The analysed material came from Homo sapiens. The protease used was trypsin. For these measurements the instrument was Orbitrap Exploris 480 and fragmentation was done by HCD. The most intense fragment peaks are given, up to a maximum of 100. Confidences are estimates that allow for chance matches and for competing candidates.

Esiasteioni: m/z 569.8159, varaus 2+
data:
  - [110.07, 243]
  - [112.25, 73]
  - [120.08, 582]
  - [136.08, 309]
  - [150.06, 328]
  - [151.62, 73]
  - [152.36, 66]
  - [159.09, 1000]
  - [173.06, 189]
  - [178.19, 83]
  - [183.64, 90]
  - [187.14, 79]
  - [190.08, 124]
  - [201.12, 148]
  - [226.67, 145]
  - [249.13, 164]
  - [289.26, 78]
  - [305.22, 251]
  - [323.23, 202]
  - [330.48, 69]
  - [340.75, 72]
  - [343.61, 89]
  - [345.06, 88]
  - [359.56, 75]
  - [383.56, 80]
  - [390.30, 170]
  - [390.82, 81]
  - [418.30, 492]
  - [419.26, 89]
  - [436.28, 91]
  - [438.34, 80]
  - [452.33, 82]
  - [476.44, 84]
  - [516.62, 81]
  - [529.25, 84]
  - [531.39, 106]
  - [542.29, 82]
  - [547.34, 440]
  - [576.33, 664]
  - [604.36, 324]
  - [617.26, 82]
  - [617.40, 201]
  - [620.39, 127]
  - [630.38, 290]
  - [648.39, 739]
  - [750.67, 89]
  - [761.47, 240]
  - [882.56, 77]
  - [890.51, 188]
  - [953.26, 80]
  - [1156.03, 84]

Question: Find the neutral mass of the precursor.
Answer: 1137.617 Da, which is the difference m/z − 1.00728 multiplied by 2.

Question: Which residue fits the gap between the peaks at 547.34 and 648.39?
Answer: Difference 101.05, in line with threonine (T) (residue mass 101.05).

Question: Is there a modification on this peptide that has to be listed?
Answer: Yes, a TMTpro tag on the N-terminus.

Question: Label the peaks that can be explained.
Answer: y(1) (150.06), y(2) (249.13), b(1) (418.30), b(2) (547.34), b(3) (648.39), b(4) (761.47), b(5) (890.51), b(3)-H2O (630.38), a(1) (390.30), a(3) (620.39), tag ion (305.22)

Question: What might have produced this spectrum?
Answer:
* (tmtpro)-IETIEVM: 0.99

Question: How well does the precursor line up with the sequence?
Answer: The calculated m/z is 569.8211, so the error is -9.1 ppm.

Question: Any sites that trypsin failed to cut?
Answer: Missed cleavages: none.

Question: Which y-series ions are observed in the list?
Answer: y1 and y2.

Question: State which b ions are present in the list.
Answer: b1, b2, b3, b4 and b5.